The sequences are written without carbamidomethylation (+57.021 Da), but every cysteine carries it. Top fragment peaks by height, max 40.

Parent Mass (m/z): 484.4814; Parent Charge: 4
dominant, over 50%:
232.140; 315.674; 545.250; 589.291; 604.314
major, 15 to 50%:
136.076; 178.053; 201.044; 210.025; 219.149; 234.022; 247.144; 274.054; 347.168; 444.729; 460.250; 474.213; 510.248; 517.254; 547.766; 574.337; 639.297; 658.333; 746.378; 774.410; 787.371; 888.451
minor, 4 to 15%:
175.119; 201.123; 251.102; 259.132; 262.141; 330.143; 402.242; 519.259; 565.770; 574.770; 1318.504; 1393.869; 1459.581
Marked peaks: 175.119 y1 | 232.140 y2 | 347.168 y3 | 460.250 y4 | 589.291 y5 | 774.410 y7 | 888.451 y8 | 444.729 y8^2 | 510.248 y9^2 | 574.770 y10^2 | 639.297 y11^2 | 474.213 b4 | 545.250 b5 | 658.333 b6 | 787.371 b7 | 330.143 y3-NH3 | 565.770 y10-H2O^2 | 517.254 a5
Possible sequences: {"AMRDAIEEMNGKELDGR": 0.99}
PTMs: none; Elemental formula: C77H131N25O29S2; Error: -1.1 ppm; Share of listed intensity explained: 51%; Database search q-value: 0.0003

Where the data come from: Material from Arabidopsis thaliana was analysed. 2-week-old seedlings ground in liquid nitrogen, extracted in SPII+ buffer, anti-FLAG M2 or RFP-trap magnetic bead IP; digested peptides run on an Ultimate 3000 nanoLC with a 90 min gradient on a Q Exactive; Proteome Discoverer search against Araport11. Conditions of this sample: strain: Col-0; material: seedlings; time: 2 weeks old. Cleavage enzyme: trypsin. The fragmentation method was HCD, and the measurements were made on Q Exactive.